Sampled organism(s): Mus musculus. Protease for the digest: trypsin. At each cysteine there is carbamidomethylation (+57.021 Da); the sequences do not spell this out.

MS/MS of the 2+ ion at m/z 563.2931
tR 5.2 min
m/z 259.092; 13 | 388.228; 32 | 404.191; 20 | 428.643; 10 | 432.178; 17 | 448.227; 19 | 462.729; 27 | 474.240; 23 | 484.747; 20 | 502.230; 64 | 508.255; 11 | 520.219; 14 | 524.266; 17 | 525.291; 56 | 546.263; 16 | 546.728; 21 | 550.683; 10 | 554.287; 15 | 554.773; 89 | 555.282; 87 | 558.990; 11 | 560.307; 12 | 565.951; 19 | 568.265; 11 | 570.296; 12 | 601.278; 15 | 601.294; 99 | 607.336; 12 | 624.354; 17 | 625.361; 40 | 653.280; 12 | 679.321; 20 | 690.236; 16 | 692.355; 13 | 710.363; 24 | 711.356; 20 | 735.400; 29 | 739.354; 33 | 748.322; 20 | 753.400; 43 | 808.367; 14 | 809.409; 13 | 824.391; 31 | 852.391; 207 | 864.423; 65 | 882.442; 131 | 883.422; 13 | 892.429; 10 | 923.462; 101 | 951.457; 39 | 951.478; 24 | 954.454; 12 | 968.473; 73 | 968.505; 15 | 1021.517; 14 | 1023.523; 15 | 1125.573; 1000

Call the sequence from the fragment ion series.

Neutral mass 1124.572 Da (precursor m/z 563.2931, 2+).

y ladder (C-terminus first), start = water + proton (19.018):
y(n) 388.228: +369.210 = unidentified residues
y(n) 525.291: +137.063 = H
y(n) 624.354: +99.063 = V
y(n) 753.400: +129.046 = E
y(n) 882.442: +129.042 = E
Difference between MH+ and the last y ion: 243.14 = a gap consistent with D + K, or R + S

b ladder as read from the N-terminus, with a proton (1.007) as the base:
b(n) 502.230: +501.223 = unidentified residues
b(n) 601.294: +99.064 = V
b(n) 852.391: +251.097 = a gap consistent with H + N
b(n) 951.457: +99.066 = V
Difference between MH+ less water and the last b ion: 156.11 = R

Between the cleavages of b 852.391 and y 388.228, by the precursor mass: 114.03 = N

What the steps support is [243.14]EEVHNVR; they leave the rest open.

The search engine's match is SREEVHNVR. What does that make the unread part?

SR accounts for the 243.14 gap (calc. 243.133).
Total: 1124.569 Da calculated, 1124.572 Da from the precursor.

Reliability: 99%
Labelled peaks:
* 1125.573 = prec
* 852.391 = b7
* 882.442 = y7
* 601.294 = b5
* 554.773 = prec-17^2
* 864.423 = y7-18
* 502.230 = b4
* 525.291 = y4
* 753.400 = y6
* 951.457 = b8
* 388.228 = y3
* 735.400 = y6-18
* 624.354 = y5
* 554.287 = prec-18^2
* 1021.517 = y8-17
* 607.336 = y5-17
* 508.255 = y4-17